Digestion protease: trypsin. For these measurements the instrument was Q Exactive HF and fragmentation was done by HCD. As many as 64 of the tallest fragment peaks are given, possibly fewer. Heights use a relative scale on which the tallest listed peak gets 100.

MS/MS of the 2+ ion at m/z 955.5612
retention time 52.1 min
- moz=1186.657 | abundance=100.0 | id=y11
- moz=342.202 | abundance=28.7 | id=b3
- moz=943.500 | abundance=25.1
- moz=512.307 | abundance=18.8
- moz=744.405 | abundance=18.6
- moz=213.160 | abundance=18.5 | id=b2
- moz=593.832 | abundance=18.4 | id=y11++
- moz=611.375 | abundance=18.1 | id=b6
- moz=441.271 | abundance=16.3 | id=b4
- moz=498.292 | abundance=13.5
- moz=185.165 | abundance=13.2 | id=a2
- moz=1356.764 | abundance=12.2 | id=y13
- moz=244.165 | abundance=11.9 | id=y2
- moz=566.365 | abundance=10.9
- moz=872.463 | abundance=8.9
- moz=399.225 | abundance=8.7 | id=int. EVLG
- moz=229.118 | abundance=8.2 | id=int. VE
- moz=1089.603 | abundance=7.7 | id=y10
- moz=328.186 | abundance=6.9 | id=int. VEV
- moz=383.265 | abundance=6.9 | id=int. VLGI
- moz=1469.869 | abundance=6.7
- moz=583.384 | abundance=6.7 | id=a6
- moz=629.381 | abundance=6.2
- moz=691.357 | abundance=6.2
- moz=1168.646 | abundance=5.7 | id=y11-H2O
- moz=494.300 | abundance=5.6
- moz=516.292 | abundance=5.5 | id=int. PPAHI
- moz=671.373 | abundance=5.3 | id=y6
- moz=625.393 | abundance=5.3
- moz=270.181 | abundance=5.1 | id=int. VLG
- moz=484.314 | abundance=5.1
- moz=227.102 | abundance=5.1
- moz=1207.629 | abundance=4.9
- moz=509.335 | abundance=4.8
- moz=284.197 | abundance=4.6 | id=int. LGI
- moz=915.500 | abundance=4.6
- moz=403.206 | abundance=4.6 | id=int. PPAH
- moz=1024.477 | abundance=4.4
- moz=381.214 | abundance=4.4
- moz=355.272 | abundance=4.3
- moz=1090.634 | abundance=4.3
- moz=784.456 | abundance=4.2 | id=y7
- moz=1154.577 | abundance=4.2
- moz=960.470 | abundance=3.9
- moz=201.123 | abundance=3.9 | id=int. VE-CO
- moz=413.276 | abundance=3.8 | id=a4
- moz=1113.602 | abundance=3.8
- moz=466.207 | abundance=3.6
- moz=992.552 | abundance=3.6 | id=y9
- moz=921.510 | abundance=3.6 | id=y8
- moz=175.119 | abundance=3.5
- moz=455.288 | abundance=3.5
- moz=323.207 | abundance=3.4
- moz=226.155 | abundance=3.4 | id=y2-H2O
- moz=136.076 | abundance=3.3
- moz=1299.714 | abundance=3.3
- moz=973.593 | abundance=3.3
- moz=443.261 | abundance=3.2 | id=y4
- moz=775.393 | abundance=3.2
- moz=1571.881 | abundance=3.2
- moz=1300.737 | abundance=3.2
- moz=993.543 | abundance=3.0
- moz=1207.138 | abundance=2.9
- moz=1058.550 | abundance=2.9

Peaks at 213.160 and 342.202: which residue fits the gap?
The gap equals 129.042 and corresponds to glutamate (E), which has a residue mass of 129.043.

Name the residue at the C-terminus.
The residue is lysine (K).

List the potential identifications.
IVEVLGIPPAHILDQAPK
Certainty: 99%
Close rivals: none

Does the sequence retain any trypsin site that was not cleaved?
Missed cleavages: none.

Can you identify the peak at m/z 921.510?
Ion y8 is the peak at m/z 921.510: the last 8 residues (HILDQAPK), charge 1+.

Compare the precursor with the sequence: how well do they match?
From the calculated m/z, 955.5591, an error of +2.2 ppm follows.

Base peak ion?
Peak m/z 1186.657 -> y11: the last 11 residues (PPAHILDQAPK), charge 1+.